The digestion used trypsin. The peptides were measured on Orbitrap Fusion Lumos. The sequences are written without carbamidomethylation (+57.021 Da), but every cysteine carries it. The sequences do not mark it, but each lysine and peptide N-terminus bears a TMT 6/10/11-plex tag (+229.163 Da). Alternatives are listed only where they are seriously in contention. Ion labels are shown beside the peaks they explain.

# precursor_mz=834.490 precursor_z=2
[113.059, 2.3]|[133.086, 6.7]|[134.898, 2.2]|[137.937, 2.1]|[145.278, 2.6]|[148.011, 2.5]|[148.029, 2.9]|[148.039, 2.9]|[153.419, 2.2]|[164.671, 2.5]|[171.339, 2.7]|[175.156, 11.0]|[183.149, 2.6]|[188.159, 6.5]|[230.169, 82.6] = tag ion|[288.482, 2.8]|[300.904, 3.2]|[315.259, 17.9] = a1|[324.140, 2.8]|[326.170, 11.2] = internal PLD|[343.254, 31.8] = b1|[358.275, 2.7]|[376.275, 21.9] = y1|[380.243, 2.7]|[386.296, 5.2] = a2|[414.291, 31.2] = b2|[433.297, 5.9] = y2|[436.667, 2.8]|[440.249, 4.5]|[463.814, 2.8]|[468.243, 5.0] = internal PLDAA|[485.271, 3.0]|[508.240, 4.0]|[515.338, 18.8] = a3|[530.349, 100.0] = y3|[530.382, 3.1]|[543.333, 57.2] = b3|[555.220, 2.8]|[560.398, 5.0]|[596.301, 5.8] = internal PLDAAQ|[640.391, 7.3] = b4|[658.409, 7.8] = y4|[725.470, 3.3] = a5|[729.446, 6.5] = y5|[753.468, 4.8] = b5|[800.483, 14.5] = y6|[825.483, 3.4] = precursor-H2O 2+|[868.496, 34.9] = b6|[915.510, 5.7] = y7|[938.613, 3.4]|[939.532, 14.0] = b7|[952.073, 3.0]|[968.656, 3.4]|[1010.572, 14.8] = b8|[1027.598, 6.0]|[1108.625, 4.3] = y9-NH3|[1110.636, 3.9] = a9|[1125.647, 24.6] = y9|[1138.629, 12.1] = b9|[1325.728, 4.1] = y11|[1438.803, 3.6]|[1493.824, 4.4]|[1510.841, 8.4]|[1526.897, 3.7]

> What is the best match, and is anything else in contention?
LAEPLDAAQPGK (prob. 99%)

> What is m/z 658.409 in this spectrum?
m/z 658.409 corresponds to y4, i.e. the last 4 residues (QPGK), charge 1+.